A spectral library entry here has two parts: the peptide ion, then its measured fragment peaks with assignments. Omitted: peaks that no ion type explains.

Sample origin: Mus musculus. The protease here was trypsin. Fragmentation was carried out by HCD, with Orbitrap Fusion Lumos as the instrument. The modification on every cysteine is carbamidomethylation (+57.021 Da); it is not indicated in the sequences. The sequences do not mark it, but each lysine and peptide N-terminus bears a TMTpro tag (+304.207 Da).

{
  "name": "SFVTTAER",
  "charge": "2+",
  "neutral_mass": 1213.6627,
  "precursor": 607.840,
  "Mz": [158.092,175.119,287.135,305.215,358.173,375.200,392.247,476.247,539.316,577.295,598.834,638.385,676.366,721.423,739.433,822.469,823.433,840.481,893.509,911.520],
  "RelativeIntensity": [12,100,12,8,13,8,19,10,40,12,23,41,9,14,23,18,20,16,10,17],
  "ann": ["y1-17","y1","y2-17","tag ion","y3-17","y3","b1","y4","b2","y5","prec-18^2+","b3","y6","b4-18","b4","b5-18","y7","b5","b6-18","b6"]
}
Confidence in the match: secure, 99%

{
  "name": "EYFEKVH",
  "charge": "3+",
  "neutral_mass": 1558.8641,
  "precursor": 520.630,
  "Mz": [102.055,110.071,120.081,136.076,156.077,237.135,255.145,305.215,344.227,434.257,532.379,562.353,569.326,597.321,653.371,702.904,716.396,744.390,873.430],
  "RelativeIntensity": [7,38,25,6,100,5,15,28,3,21,4,8,4,33,65,18,6,19,13],
  "ann": ["Imm-E","Imm-H","Imm-F","Imm-Y","y1","y2-18","y2","tag ion","y3^2+","b1","internal KV","internal EK","a2","b2","b5^2+","b6^2+","a3","b3","b4"]
}
Confidence in the match: secure, 99%

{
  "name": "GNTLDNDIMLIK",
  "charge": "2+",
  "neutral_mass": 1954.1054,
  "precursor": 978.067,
  "Mz": [305.215,362.236,451.321,476.281,549.335,564.403,577.326,677.490,690.413,805.436,808.532,919.486,921.613,1034.510,1147.595,1278.639,1391.715],
  "RelativeIntensity": [41,14,95,16,13,39,23,29,19,43,24,12,13,100,39,47,17],
  "ann": ["tag ion","b1","y1","b2","a3","y2","b3","y3","b4","b5","y4","b6","y5","b7","b8","b9","b10"]
}
Confidence in the match: secure, 99%